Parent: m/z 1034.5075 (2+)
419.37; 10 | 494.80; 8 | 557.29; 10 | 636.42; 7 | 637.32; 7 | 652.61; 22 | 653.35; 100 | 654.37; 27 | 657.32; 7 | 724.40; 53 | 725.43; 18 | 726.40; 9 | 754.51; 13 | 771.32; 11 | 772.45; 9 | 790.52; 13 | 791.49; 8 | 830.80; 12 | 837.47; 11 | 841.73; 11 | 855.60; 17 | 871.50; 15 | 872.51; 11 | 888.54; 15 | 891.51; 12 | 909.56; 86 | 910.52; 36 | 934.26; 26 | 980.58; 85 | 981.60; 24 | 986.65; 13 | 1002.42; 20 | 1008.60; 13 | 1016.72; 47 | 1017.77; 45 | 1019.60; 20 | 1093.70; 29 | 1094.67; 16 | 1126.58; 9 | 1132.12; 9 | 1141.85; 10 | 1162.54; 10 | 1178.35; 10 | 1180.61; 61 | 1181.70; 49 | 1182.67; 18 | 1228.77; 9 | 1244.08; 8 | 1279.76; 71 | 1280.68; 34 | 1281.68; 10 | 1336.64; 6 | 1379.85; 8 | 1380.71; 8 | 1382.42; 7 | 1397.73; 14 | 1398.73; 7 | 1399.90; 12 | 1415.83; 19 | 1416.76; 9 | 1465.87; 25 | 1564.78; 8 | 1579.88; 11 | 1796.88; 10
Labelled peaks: [(419.37, "y3 +FSR[+10.0083]"), (653.35, "y5 +PH"), (724.40, "y6 +A"), (909.56, "y8 +GQ"), (980.58, "y9 +A"), (1093.70, "y10 +L"), (1180.61, "y11 +S"), (1279.76, "y12 +V"), (1465.87, "y14 +SV"), (1579.88, "y15 +N"), (790.52, "y15^2+"), (934.26, "y18^2+ +SAE"), (888.54, "b9"), (1415.83, "b15"), (1796.88, "b18 +PHF"), (636.42, "y5-NH3"), (891.51, "y8-H2O"), (771.32, "b8-H2O"), (871.50, "b9-NH3"), (1397.73, "b15-H2O"), (654.37, "y5 iso1"), (725.43, "y6 iso1"), (910.52, "y8 iso1"), (981.60, "y9 iso1"), (1094.67, "y10 iso1"), (1181.70, "y11 iso1"), (1280.68, "y12 iso1"), (1416.76, "b15 iso1")]
ID: NSSAENSVVSLAGQAPHFSR[+10.0083]
Match probability: 99%
PTMs: a heavy SILAC label on R20
Chemical formula: C80[13C]6H136N24[15N]4O31
Error: -0.2 ppm
Protein match: Coiled-coil domain-containing protein 141 (Ccdc141, E9Q8Q6)
Protein positions: 1395-1414
Organism: Mus musculus
Precursor neutral mass: 2067.000 Da

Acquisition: The biological material was derived from Mus musculus. Sample details: strain: C2; material: myotubes; treatment: electrical pulse stimulation 4 h; time: differentiation day 4; extract: streptavidin pull-down of biotinylated proteins; mixed conditions: BirA* control, BirA*-FLNc d18-21 with biotin, BirA*-FLNc d18-21 without biotin. The proteins were cleaved with trypsin. The measurements were made on LTQ Orbitrap Elite. Fragments were measured at unit resolution, so match them within 0.5 m/z.